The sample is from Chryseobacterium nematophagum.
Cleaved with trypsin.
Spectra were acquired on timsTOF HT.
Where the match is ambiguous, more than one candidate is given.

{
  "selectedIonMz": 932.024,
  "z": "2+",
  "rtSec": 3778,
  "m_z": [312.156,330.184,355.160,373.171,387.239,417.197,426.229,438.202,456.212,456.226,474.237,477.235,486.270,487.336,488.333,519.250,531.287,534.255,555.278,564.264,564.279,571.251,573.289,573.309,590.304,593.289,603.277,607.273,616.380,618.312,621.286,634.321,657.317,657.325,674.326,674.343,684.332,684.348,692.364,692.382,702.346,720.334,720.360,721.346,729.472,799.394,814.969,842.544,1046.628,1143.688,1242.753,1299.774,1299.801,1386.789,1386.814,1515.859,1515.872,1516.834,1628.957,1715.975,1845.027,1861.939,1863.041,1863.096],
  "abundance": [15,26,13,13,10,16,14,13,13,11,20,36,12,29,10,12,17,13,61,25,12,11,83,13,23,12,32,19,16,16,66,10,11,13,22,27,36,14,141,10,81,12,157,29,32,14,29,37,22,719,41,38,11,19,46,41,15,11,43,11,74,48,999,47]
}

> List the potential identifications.
FSLESGVPGFILEAIKR (0.99)

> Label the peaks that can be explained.
487.336 y4, 616.380 y5, 729.472 y6, 842.544 y7, 1046.628 y9, 1143.688 y10, 1242.753 y11, 1299.774 y12, 1386.814 y13, 1515.859 y14, 1628.957 y15, 814.969 y15^2+, 1715.975 y16, 477.235 b4, 564.264 b5, 621.286 b6, 720.360 b7, 330.184 b3-H2O, 603.277 b6-H2O, 702.346 b7-H2O, 799.394 b8-H2O, 692.364 a7, 1863.041 precursor, 373.171 ESGV internal, 417.197 SLES internal

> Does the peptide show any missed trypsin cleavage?
1 found, after K16.